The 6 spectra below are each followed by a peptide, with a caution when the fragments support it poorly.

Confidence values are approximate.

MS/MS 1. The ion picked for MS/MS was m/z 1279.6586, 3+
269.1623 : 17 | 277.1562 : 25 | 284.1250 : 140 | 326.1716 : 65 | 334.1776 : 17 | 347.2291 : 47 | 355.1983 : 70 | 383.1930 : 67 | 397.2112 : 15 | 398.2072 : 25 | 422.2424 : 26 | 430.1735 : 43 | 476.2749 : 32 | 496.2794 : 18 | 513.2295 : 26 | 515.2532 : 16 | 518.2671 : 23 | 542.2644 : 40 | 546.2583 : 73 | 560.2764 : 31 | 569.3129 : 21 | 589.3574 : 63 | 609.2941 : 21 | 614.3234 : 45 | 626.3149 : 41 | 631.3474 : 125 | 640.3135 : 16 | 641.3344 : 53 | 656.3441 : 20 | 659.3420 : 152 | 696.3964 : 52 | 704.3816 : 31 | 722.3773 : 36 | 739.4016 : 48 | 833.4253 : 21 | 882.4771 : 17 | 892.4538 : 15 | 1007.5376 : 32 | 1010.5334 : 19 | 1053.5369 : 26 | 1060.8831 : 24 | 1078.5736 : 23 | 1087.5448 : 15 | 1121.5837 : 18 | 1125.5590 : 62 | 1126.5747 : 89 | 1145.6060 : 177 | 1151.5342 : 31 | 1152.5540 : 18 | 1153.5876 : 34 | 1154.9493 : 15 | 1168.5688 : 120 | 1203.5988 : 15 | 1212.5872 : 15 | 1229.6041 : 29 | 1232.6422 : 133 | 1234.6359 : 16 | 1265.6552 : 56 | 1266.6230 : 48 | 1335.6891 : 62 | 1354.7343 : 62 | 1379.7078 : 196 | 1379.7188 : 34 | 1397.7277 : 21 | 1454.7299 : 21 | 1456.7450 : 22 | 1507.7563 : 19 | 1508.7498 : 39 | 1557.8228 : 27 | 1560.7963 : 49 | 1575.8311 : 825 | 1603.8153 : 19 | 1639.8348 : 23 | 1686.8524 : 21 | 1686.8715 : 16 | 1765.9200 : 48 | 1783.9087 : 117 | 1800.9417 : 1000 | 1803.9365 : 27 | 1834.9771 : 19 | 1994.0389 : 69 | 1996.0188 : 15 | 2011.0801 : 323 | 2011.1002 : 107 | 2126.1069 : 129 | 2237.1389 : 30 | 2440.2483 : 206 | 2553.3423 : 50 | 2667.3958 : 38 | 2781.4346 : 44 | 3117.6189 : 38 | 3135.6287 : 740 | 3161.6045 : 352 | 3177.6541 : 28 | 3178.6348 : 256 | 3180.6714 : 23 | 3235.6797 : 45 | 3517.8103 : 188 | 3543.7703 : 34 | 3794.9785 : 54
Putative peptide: YIGPEVPK[+43.0058]EDLIWQDPLPQPVFSPSKEDIESLK [strong]
Cleavages seen: 19 of 32 | Source protein: Catalase-peroxidase (katG, A0A7H8UBD6)
Assignments: 269.1623 internal PK[+43.0058] | 277.1562 b2 | 284.1250 internal GPE | 326.1716 internal PEV | 334.1776 b3 | 347.2291 y3 | 383.1930 internal GPEV | 397.2112 internal IGPE | 398.2072 internal PK[+43.0058]E | 422.2424 internal PQPV | 430.1735 internal WQD | 476.2749 y4 | 513.2295 internal PK[+43.0058]ED | 542.2644 b5-H2O | 560.2764 b5 | 569.3129 internal PQPVF | 589.3574 y5 | 626.3149 internal PK[+43.0058]EDL | 631.3474 a6 | 641.3344 b6-H2O | 656.3441 internal PQPVFS | 659.3420 b6 | 704.3816 y6 | 739.4016 internal PK[+43.0058]EDLI | 833.4253 y7 | 892.4538 y16-NH3^2+ | 1145.6060 y10 | 1232.6422 y11 | 1379.7078 y12 | 1379.7188 b12-H2O | 1397.7277 b12 | 1557.8228 y14-H2O | 1575.8311 y14 | 1686.8524 y15-NH3 | 1783.9087 y16-NH3 | 1800.9417 y16 | 1994.0389 y18-NH3 | 2011.0801 y18 | 2126.1069 y19 | 2237.1389 y20-NH3 | 2440.2483 y21 | 2553.3423 y22 | 2781.4346 y24 | 3161.6045 y27-NH3 | 3178.6348 y27 | 3543.7703 y31-NH3

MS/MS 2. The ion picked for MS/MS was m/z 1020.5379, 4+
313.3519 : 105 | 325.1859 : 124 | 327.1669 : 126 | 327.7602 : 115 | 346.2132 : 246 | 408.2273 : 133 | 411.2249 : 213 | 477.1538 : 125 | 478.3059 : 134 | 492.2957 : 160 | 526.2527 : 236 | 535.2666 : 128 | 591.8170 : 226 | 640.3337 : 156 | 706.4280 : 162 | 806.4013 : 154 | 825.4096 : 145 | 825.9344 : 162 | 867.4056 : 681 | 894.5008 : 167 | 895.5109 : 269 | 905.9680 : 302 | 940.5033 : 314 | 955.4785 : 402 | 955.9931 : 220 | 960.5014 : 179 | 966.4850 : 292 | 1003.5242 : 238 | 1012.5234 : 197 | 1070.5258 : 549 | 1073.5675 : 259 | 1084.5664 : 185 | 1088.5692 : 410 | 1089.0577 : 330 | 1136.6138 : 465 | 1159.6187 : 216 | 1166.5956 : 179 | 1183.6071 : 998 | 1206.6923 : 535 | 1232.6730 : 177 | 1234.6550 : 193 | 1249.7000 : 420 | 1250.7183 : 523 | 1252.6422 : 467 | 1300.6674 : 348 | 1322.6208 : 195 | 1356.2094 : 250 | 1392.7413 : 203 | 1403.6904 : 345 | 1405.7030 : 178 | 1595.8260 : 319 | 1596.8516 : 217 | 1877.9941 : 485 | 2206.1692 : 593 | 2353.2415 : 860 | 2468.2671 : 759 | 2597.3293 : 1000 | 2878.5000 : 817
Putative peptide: QPNFTEKLELPALEDFSQLLEEQNKEISTTIAFVR as its M+1 isotope [moderate]; alternatively QPN[+0.9840]FTEKLELPALEDFSQLLEEQNKEISTTIAFVR [very weak]
Either deamidation, or the instrument picked a heavier isotope.
Assignments (top candidate): 411.2249 internal ELPA | 492.2957 y4 | 526.2527 internal PALED | 535.2666 b9-H2O^2+ | 591.8170 b10-H2O^2+ | 640.3337 b11-H2O^2+ | 706.4280 y6 | 894.5008 y8 | 895.5109 y8 M+1 | 940.5033 b8-H2O | 1070.5258 b9-NH3 | 1136.6138 y10 | 1183.6071 b10-NH3 | 1234.6550 y21^2+ | 1877.9941 y16 | 2206.1692 y19 | 2353.2415 y20 | 2468.2671 y21 | 2597.3293 y22 | 2878.5000 y25

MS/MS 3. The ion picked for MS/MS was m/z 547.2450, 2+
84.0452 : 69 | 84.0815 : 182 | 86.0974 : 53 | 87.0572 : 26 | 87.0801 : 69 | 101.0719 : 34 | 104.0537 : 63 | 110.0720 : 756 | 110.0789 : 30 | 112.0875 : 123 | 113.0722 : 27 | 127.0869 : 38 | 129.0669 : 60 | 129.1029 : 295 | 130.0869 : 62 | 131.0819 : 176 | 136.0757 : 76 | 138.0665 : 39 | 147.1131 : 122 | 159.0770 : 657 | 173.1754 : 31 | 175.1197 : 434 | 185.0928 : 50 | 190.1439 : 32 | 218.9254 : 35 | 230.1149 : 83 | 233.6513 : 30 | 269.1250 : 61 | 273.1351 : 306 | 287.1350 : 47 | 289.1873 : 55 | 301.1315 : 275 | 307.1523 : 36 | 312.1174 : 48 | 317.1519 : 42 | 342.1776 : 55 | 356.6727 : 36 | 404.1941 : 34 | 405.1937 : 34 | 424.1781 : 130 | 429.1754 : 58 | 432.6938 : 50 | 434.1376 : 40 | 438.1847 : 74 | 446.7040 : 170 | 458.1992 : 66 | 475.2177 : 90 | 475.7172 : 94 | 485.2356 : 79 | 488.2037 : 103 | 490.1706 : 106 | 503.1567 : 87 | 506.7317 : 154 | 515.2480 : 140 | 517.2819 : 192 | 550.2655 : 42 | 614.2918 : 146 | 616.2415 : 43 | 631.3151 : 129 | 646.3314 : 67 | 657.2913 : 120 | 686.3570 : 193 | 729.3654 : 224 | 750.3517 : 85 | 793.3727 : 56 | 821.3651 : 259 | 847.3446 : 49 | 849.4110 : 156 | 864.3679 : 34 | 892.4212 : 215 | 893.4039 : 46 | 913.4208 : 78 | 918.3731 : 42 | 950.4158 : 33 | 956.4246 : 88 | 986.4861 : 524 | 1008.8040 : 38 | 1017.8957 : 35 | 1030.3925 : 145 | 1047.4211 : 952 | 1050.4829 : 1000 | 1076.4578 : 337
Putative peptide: HYM[+15.9949]ENK[+43.0058]GR [moderate]
Assignments: 84.0452 Imm-E-H2O | 87.0572 Imm-N | 104.0537 Imm-M | 110.0720 Imm-H | 112.0875 Imm-R-NH3 | 136.0757 Imm-Y | 175.1197 y1 | 273.1351 a2 | 301.1315 b2 | 515.2480 precursor-CH4SO^2+ | 517.2819 y4 | 646.3314 y5 | 729.3654 y6-CH4SO | 793.3727 y6 | 956.4246 y7

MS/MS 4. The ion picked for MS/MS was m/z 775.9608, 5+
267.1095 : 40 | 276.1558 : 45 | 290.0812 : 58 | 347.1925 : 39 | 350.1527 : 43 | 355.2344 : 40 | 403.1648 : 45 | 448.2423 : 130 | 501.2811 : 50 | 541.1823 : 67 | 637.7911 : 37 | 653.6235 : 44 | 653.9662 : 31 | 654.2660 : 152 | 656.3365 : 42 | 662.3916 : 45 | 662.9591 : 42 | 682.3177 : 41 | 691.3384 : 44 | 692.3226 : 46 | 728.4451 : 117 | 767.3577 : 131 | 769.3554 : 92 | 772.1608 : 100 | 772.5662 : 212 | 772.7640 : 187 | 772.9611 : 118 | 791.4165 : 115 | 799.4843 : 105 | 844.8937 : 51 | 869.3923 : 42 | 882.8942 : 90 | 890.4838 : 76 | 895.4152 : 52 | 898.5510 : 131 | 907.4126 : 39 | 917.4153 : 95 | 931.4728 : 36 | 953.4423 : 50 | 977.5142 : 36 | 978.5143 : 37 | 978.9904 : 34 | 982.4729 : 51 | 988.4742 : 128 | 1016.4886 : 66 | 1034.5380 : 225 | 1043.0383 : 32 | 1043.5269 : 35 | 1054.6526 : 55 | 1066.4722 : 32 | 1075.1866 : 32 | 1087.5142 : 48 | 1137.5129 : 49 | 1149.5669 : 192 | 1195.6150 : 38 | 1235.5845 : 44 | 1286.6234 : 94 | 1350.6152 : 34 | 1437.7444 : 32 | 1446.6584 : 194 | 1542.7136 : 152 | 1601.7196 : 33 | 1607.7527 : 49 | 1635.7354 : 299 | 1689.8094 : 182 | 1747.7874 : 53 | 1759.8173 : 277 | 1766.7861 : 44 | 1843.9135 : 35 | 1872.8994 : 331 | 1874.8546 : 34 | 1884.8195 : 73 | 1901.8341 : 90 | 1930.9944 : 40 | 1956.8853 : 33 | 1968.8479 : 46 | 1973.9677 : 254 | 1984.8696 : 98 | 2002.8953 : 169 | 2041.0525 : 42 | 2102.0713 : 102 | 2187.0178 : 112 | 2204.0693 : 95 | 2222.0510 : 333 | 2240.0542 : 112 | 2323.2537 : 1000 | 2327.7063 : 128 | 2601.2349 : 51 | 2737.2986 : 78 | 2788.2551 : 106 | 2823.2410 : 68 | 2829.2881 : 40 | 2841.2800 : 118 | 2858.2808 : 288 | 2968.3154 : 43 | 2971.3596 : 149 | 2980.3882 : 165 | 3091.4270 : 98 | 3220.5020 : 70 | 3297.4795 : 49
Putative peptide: NHC[+57.0215]EILQGNAHFVDEHTLALEC[+57.0215]HDGSVETITAEK as its M+1 isotope [weak]; alternatively NHC[+57.0215]EILQGNAHFVDEHTLALEC[+57.0215]HDGSVETLTAEK as its M+1 isotope [weak]
The I/L forms fit the peaks equally well.
Assignments (top candidate): 267.1095 internal EH | 276.1558 y2 | 290.0812 internal C[+57.0215]E | 347.1925 y3 | 355.2344 internal ILQ | 403.1648 internal C[+57.0215]EI | 448.2423 y4 | 541.1823 b4 | 637.7911 b11^2+ | 654.2660 b5 | 767.3577 b6 | 772.1608 precursor-H2O^5+ | 791.4165 y7 | 844.8937 y15^2+ | 882.8942 b15^2+ | 890.4838 y8 | 895.4152 b7 | 977.5142 y9 | 978.5143 y9 M+1 | 1034.5380 y10 | 1066.4722 b9 | 1137.5129 b10 | 1149.5669 y11 | 1286.6234 y12 | 1446.6584 y13 | 1635.7354 b14 | 1759.8173 y16 | 1872.8994 y17 | 1884.8195 b16-NH3 | 1901.8341 b16 | 1973.9677 y18 | 1984.8696 b17-H2O | 2002.8953 b17 | 2187.0178 b19 | 2222.0510 y20-H2O | 2240.0542 y20 | 2601.2349 y23 | 2823.2410 b24-H2O | 2841.2800 b24 | 2968.3154 b26-NH3 | 2980.3882 y27 | 3091.4270 y28-NH3 | 3297.4795 b29-NH3

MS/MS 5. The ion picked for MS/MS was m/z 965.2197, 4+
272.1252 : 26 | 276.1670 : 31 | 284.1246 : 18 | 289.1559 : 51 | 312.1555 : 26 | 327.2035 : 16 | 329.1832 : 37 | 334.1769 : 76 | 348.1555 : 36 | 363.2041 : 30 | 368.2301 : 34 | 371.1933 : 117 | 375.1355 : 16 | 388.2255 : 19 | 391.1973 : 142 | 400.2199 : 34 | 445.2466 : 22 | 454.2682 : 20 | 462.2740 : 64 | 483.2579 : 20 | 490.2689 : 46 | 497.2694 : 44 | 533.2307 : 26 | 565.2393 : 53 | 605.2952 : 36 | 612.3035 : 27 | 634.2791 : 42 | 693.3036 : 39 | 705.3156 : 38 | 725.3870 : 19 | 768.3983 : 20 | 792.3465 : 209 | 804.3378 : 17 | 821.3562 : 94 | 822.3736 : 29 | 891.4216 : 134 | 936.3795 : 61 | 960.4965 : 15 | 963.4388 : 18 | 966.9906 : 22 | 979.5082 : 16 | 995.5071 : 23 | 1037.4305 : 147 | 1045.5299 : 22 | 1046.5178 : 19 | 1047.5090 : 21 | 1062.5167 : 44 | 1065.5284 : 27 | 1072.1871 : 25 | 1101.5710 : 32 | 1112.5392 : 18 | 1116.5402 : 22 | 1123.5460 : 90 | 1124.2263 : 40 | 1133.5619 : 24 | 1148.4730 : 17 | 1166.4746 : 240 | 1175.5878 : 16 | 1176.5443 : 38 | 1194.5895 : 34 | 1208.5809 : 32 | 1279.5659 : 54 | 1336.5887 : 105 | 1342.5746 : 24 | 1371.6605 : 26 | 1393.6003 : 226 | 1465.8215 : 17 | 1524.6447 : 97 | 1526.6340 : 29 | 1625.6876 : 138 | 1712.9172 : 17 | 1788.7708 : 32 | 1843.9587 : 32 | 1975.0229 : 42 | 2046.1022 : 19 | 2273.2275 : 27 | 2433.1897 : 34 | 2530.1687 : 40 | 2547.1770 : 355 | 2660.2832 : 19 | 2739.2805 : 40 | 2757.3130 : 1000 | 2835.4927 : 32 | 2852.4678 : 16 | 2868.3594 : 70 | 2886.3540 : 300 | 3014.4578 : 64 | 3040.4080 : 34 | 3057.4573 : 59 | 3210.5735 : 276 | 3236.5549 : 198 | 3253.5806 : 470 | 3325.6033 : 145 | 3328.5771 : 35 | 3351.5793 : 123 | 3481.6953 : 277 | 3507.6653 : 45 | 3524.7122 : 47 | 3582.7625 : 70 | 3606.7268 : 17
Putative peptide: AYVGVDPVK[+43.0058]EPIPVRPTAHYTMGGIETDQQC[+57.0215]ETR [strong]
Cleavages seen: 23 of 33
Assignments: 272.1252 internal GVD | 276.1670 y2 | 312.1555 internal VDP | 334.1769 b3 | 363.2041 a4 | 368.2301 internal PVK[+43.0058] | 371.1933 internal VGVD | 391.1973 b4 | 400.2199 internal VK[+43.0058]E | 462.2740 a5 | 483.2579 internal DPVK[+43.0058] | 490.2689 b5 | 497.2694 internal PVK[+43.0058]E | 565.2393 y4 | 605.2952 b6 | 693.3036 y5 | 804.3378 y6-NH3 | 821.3562 y6 | 936.3795 y7 | 1037.4305 y8 | 1101.5710 b10 | 1123.5460 y29^3+ | 1148.4730 y9-H2O | 1166.4746 y9 | 1175.5878 y31^3+ | 1208.5809 y32^3+ | 1279.5659 y10 | 1336.5887 y11 | 1393.6003 y12 | 1524.6447 y13 | 1625.6876 y14 | 1788.7708 y15 | 2530.1687 y22-NH3 | 2547.1770 y22 | 2660.2832 y23 | 2739.2805 y24-H2O | 2757.3130 y24 | 2868.3594 y25-H2O | 2886.3540 y25 | 3040.4080 y26-NH3 | 3057.4573 y26 | 3236.5549 y28-NH3 | 3253.5806 y28 | 3351.5793 y29-NH3 | 3507.6653 y31-NH3 | 3524.7122 y31 | 3582.7625 b32 | 3606.7268 y32-NH3

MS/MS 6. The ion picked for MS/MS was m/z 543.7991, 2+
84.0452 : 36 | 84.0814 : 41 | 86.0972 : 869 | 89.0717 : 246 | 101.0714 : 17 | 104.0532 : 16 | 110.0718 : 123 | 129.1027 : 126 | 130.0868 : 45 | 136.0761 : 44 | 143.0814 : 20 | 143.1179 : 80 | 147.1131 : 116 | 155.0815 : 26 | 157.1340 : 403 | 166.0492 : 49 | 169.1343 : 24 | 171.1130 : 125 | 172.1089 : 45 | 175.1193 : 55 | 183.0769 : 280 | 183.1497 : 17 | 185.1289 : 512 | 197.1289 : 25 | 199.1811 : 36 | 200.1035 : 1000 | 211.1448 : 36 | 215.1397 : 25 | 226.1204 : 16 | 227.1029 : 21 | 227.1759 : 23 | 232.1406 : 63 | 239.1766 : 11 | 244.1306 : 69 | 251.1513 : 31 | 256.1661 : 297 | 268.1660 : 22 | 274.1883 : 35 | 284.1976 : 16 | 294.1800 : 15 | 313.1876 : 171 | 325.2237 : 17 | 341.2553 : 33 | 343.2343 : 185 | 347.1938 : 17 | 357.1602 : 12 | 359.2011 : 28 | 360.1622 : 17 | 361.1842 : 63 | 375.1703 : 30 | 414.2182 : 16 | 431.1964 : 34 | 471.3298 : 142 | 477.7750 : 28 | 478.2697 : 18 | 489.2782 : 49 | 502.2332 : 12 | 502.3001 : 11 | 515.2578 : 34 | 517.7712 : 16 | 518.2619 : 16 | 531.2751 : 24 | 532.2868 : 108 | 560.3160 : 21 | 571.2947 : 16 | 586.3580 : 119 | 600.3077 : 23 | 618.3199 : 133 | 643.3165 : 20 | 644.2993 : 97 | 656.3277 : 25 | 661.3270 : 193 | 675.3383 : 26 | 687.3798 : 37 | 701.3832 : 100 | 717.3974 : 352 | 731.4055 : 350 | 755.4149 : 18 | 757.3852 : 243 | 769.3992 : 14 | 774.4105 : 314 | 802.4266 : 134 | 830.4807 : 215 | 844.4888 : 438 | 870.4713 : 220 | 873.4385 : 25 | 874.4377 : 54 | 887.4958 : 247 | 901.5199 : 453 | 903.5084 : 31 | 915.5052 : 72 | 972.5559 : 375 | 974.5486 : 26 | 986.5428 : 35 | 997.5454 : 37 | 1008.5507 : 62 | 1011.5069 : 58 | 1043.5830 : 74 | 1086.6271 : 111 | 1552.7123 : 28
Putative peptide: AQILEK[+43.0058]EGR [strong]
Cleavages seen: 7 of 8
Assignments: 84.0452 Imm-E-H2O | 86.0972 Imm-L/I | 101.0714 Imm-Q | 172.1089 a2 | 175.1193 y1 | 183.0769 b2-NH3 | 200.1035 b2 | 232.1406 y2 | 313.1876 b3 | 361.1842 y3 | 515.2578 y4-NH3 | 532.2868 y4 | 643.3165 y5-H2O | 644.2993 y5-NH3 | 661.3270 y5 | 757.3852 y6-NH3 | 774.4105 y6 | 870.4713 y7-NH3 | 887.4958 y7 | 997.5454 y8-H2O

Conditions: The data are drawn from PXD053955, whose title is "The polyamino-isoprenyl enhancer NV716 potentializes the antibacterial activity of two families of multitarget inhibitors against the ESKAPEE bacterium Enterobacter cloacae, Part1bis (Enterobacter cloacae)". This sample is of Enterobacter cloacae origin. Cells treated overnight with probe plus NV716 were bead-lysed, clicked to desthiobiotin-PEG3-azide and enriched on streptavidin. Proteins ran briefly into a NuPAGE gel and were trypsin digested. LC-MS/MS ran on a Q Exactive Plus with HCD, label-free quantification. Digest: trypsin. The spectra were recorded on Q Exactive Plus. These are deconvoluted peaks, so an ion of higher charge, the precursor included, can appear at its 1+ m/z.